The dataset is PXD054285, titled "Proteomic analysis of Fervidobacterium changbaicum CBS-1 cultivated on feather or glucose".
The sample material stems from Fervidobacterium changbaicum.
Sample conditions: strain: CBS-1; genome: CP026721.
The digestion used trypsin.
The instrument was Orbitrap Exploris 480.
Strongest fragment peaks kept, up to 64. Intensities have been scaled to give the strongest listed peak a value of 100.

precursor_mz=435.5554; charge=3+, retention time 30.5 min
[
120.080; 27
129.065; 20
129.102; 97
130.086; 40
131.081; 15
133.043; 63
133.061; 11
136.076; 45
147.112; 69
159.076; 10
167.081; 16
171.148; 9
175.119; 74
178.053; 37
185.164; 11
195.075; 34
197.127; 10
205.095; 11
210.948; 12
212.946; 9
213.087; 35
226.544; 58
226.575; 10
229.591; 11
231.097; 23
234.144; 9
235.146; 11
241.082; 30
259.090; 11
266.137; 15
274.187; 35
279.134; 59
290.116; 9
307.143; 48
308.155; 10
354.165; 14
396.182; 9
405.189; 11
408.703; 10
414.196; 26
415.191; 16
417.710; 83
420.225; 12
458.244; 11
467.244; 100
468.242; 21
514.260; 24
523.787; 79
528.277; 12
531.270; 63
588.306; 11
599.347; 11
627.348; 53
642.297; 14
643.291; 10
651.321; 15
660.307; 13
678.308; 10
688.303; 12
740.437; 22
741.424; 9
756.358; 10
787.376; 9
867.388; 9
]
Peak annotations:
m/z 147.112: y1
m/z 307.143: y2
m/z 420.225: y3
m/z 678.308: y5
m/z 417.710: y6²⁺
m/z 467.244: y7²⁺
m/z 523.787: y8²⁺
m/z 588.306: y9²⁺
m/z 259.090: b2
m/z 627.348: b5
m/z 129.102: y1-H2O
m/z 130.086: y1-NH3
m/z 290.116: y2-NH3
m/z 266.137: y4-H2O²⁺
m/z 660.307: y5-H2O
m/z 408.703: y6-H2O²⁺
m/z 458.244: y7-H2O²⁺
m/z 241.082: b2-H2O
m/z 354.165: b3-H2O
m/z 231.097: a2
m/z 599.347: a5
m/z 415.191: int(REE)
m/z 514.260: int(VREE)
m/z 528.277: int(REEI)
m/z 133.043: immonium C(cam)
Top candidate: EELVREEIC(+57.02)K (confidence 99%)
Modifications: carbamidomethylation on C9
Chemical formula: C54H93N15O20S
Mass error: +0.1 ppm
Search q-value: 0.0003
Protein: M42 family peptidase (CBS1_01645, A0ABX5QQC6)
Residues whose order the peaks leave open: none